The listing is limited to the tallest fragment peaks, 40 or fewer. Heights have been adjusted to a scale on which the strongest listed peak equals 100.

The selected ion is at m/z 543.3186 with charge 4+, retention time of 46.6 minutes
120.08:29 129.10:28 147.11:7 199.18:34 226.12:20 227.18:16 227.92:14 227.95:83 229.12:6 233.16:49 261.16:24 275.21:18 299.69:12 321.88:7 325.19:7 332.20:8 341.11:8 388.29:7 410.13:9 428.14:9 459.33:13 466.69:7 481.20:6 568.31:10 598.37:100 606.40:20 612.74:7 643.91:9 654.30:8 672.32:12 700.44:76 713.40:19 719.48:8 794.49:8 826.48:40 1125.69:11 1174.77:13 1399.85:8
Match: ILEDNSVPQVKDIIFAIKK - very strong
Elemental formula: C100H168N24O29 | Error: +2.0 ppm | Share of listed intensity explained: 41% | Bonds covered: 10 of 18 | Protein: Pyruvate dehydrogenase E1 component subunit beta (PDHB, G5BUK7) | Stretches of unproven order: E3-S6, P8-Q9, V10-I13
Interpreted peaks: y1+ = 147.11, y2+ = 275.21, y3+ = 388.29, y4+ = 459.33, y5+ = 606.40, y6+ = 719.48, y10+ = 1174.77, y12+ = 1399.85, y12++ = 700.44, b2+ = 227.18, b6+ = 672.32, y1-H2O+ = 129.10, b6-H2O+ = 654.30, a2+ = 199.18, int(VPQ) = 325.19, int(IFA) = 332.20, imm F = 120.08

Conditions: The study covers Mus musculus and Heterocephalus glaber. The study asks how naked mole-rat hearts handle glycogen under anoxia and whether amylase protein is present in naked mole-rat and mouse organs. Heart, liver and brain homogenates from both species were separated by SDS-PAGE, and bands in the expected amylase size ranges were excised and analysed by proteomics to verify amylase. Sample details: extract: in-gel tryptic digest. enzyme=trypsin. Fragment spectra were generated by HCD and measured on Orbitrap Exploris 480.